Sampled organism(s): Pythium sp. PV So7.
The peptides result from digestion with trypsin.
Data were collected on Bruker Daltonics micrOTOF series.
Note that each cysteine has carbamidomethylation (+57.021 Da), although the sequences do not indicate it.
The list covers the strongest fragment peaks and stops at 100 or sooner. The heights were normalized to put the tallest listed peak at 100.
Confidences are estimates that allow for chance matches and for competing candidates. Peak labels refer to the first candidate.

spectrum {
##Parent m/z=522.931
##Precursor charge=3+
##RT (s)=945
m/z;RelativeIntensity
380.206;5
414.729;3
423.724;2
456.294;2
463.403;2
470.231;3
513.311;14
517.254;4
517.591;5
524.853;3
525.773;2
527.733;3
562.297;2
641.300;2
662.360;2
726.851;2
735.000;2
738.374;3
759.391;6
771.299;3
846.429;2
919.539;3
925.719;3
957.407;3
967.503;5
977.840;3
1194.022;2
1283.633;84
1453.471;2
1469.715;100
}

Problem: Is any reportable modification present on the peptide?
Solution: Nope.

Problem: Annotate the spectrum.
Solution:
456.294 y4
513.311 y5 +G
967.503 y9
1283.633 y11 +CR
1469.715 y12 +W
527.733 b8++
726.851 y12-NH3++
517.254 parent-NH3+++
517.591 parent-NH3+++ M+1

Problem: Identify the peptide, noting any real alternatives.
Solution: PWCRPQNDGPALR (0.98)

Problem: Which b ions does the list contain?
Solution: b8.

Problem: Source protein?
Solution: glucan 1,4-alpha-glucosidase (P43SY_005952, A0AAD5Q595, Pythium insidiosum), residues 279 to 291 (shared; other genes: 1).